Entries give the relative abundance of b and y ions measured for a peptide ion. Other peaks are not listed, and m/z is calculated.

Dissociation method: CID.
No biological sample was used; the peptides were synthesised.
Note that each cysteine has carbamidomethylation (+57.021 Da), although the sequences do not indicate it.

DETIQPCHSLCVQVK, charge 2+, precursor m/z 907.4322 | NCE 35
346.124 7 b3
374.240 3 y3
417.231 1 y7²⁺
459.209 4 b4
473.308 3 y4
485.761 1 y8²⁺
491.208 1 b8²⁺
565.776 1 y9²⁺
587.267 3 b5
591.266 1 b10²⁺
614.302 15 y10²⁺
633.339 7 y5
671.282 2 b11²⁺
678.332 4 y11²⁺
684.320 1 b6
720.816 3 b12²⁺
734.874 5 y12²⁺
746.423 5 y6
784.845 5 b13²⁺
785.397 22 y13²⁺
833.455 14 y7
834.379 14 b14²⁺
844.351 8 b7
849.919 25 y14²⁺
970.514 8 y8
981.409 5 b8
1068.442 3 b9
1130.545 4 y9
1181.526 4 b10
1227.597 100 y10
1341.556 3 b11
1355.656 6 y11
1440.625 5 b12
1468.740 1 y12
1568.683 4 b13
1569.788 4 y13
1667.752 2 b14

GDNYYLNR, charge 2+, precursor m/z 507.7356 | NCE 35
173.056 5 b2
175.119 5 y1
283.158 7 y4²⁺
287.099 7 b3
289.162 27 y2
364.690 1 y5²⁺
402.246 52 y3
421.711 63 y6²⁺
450.162 40 b4
479.225 3 y7²⁺
565.309 100 y4
613.225 19 b5
726.309 15 b6
728.373 25 y5
840.352 4 b7
842.416 8 y6

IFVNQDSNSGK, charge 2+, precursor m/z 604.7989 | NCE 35
204.134 3 y2
261.160 47 b2
291.166 7 y3
304.138 1 y6²⁺
360.228 12 b3
368.167 1 y7²⁺
405.209 5 y4
425.188 3 y8²⁺
474.723 31 y9²⁺
492.241 16 y5
548.257 24 y10²⁺
607.268 1 y6
717.357 7 b6
735.327 20 y7
804.389 1 b7
849.370 84 y8
918.432 3 b8
948.438 100 y9
1005.464 2 b9
1062.485 2 b10
1095.506 6 y10

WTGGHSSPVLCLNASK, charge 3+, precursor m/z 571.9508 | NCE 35
210.116 1 y4²⁺
234.145 3 y2
266.658 1 y5²⁺
270.122 1 b5²⁺
288.134 11 b2
305.182 4 y3
345.156 1 b3
346.673 18 y6²⁺
357.154 3 b7²⁺
402.177 2 b4
403.215 57 y7²⁺
405.680 8 b8²⁺
419.225 21 y4
455.214 37 b9²⁺
501.276 57 y9²⁺
511.756 26 b10²⁺
532.309 39 y5
539.236 3 b5
544.792 7 y10²⁺
588.308 4 y11²⁺
591.772 20 b11²⁺
626.268 2 b6
648.314 12 b12²⁺
656.838 2 y12²⁺
685.348 2 y13²⁺
692.340 100 y6
705.335 15 b13²⁺
713.859 89 y14²⁺
740.854 6 b14²⁺
764.383 46 y15²⁺
784.370 11 b15²⁺
805.424 81 y7
810.353 1 b8
904.492 6 y8
909.421 32 b9
1001.545 10 y9
1022.505 7 b10
1088.577 1 y10
1175.609 1 y11
1182.536 1 b11
1295.620 1 b12